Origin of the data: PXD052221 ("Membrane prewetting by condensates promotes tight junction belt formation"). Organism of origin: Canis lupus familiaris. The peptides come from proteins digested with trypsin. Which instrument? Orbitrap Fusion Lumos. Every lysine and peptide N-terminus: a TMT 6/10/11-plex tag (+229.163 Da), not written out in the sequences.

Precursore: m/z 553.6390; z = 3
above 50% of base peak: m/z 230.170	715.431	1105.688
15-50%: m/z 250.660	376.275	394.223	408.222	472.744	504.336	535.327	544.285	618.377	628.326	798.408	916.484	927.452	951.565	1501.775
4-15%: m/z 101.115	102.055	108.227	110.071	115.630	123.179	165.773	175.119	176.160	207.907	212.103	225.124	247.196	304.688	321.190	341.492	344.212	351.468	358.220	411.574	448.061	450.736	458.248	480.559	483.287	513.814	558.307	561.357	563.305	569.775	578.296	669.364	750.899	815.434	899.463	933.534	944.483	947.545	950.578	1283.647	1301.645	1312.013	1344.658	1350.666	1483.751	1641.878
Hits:
1. NRWEEPNQK (confidence 0.99)
Modifications: only the fixed ones | Formula: C67[13C]8H117N19[15N]2O21 | Cleavages seen: 7 of 8 | Measured neutral mass: 1657.895 Da | Residues the ladder does not order: W3-E4
Ions assigned:
- y1, 376.275
- y2, 504.336
- y3, 618.377
- y4, 715.431
- y4++, 358.220
- b1, 344.212
- b2++, 250.660
- b4, 815.434
- b4++, 408.222
- b5, 944.483
- b5++, 472.744
- b7++, 578.296
- b8, 1283.647
- b2-NH3, 483.287
- b3-NH3, 669.364
- b4-NH3, 798.408
- b5-NH3, 927.452
- b7-NH3++, 569.775
- a5, 916.484
- imm E, 102.055
- intact tag, 230.170